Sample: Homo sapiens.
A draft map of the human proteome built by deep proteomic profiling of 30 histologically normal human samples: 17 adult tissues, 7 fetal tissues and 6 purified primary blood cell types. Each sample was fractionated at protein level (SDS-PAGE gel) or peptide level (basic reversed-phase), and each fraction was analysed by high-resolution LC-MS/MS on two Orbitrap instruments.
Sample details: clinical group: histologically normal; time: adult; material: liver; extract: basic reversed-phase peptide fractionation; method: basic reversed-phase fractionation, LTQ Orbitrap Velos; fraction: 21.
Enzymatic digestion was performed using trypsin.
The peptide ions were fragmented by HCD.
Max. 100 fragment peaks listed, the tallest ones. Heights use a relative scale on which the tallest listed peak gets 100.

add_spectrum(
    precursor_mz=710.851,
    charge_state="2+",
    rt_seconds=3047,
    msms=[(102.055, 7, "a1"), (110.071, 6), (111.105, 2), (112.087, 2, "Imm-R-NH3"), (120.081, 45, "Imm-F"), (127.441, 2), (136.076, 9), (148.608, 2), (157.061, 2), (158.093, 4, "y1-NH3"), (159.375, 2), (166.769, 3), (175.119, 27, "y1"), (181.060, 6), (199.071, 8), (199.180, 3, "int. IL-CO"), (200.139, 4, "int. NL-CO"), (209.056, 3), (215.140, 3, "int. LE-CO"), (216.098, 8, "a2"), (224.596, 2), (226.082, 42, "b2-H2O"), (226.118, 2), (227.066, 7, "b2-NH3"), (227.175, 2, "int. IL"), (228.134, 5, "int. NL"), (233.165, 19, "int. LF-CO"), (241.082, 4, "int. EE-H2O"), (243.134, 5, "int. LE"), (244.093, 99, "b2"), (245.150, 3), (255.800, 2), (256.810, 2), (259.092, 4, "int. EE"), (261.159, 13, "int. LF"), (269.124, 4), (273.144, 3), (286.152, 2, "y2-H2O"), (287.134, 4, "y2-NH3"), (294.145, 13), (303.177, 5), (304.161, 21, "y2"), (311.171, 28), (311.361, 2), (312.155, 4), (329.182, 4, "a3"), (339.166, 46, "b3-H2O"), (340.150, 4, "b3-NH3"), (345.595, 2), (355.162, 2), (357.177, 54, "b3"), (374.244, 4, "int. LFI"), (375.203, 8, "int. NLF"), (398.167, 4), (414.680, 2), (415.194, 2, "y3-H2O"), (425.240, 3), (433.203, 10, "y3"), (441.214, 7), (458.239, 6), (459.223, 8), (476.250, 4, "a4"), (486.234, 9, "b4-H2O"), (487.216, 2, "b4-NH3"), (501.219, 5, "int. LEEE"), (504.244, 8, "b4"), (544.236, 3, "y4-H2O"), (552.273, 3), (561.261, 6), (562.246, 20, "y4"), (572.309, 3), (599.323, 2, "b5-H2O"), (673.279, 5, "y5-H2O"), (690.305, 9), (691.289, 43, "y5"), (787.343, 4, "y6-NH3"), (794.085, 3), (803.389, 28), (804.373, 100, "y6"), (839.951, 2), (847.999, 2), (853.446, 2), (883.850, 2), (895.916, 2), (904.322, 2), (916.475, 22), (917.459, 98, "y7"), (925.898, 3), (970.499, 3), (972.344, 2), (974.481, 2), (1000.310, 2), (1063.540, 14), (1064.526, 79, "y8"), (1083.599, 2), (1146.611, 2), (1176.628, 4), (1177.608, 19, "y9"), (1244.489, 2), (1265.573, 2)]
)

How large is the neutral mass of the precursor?
Taking the proton mass 1.00728 off the m/z and then multiplying by 2 gives 1419.687 Da.

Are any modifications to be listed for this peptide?
Yes. To be listed: deamidation on Q10.

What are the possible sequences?
ENLFILEEEQ[+0.9840]R
Estimated confidence: secure, 99%